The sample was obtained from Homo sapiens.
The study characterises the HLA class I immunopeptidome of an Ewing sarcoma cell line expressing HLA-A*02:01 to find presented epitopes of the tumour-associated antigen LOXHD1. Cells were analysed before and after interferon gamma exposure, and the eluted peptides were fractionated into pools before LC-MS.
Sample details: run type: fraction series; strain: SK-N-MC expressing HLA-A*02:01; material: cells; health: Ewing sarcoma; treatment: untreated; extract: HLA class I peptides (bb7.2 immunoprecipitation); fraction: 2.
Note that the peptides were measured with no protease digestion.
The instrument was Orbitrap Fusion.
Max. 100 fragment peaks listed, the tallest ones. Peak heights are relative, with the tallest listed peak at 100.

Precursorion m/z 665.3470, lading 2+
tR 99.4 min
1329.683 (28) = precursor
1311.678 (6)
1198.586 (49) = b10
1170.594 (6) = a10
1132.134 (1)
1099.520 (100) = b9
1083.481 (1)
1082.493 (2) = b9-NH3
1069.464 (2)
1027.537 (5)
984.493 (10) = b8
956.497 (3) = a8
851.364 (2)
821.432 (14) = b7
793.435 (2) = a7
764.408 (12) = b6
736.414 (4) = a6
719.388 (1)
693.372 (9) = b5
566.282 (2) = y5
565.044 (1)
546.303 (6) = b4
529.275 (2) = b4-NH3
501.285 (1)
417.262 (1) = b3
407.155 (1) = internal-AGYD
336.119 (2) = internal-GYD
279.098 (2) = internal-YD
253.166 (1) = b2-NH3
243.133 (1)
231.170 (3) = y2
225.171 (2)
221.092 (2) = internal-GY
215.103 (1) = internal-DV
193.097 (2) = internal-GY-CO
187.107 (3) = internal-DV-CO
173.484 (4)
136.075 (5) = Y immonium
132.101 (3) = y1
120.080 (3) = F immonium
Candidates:
#1 RLFEFAGYDVL (0.99)
Monoisotopic mass: 1328.6765 Da; Precursor error: +2.2 ppm; Share of listed intensity explained: 91%; Backbone bonds with an ion: 8 of 10; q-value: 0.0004; Source protein: Arginine--tRNA ligase, cytoplasmic (RARS1, P54136); Position in protein: 223-233; Species: Homo sapiens; Precursor neutral mass: 1328.679 Da; Order taken from the database: R1-F3